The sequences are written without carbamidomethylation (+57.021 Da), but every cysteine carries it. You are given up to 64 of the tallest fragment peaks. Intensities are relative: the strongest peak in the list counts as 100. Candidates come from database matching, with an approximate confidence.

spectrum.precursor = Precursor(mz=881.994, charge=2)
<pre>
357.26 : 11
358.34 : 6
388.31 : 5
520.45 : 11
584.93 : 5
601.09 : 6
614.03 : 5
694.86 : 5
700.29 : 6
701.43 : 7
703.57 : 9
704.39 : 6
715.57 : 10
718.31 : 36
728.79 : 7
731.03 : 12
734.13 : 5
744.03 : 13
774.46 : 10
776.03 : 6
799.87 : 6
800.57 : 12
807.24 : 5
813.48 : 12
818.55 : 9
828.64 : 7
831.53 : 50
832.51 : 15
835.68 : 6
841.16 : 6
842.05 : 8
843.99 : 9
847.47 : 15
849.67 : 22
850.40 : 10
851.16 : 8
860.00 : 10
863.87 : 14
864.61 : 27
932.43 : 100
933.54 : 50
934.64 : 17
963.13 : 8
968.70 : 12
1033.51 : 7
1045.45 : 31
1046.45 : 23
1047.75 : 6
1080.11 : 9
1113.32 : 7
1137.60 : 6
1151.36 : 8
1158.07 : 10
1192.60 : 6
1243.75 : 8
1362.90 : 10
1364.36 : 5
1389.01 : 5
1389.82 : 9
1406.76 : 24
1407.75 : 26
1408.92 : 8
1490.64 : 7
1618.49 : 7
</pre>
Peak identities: 520.45 = y4; 718.31 = y6; 831.53 = y7; 1033.51 = y9; 932.43 = b8; 1045.45 = b9; 1243.75 = b11; 1406.76 = b12; 700.29 = y6-H2O; 701.43 = y6-NH3; 813.48 = y7-H2O; 1490.64 = y13-NH3; 1389.82 = b12-NH3; 357.26 = y3 or a3; 832.51 = y7 isotope; 933.54 = b8 isotope; 1046.45 = b9 isotope; 1407.75 = b12 isotope
Putative peptide: VREFVVSDIPTYPIK
Estimated probability: 0.90
Modified residues: none
Theoretical neutral mass: 1761.9665 Da
Explained intensity: 51%
Taxon: Trypanosoma brucei
Residues whose order the peaks leave open: V1-V6, S7-D8, P10-T11, P13-K15

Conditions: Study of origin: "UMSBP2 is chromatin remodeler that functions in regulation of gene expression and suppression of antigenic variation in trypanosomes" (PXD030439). The sample was prepared from Trypanosoma brucei. The protease here was trypsin. Fragmentation was carried out by CID, with LTQ Orbitrap as the instrument. Low-resolution MS/MS; allow 0.5 m/z on fragment masses.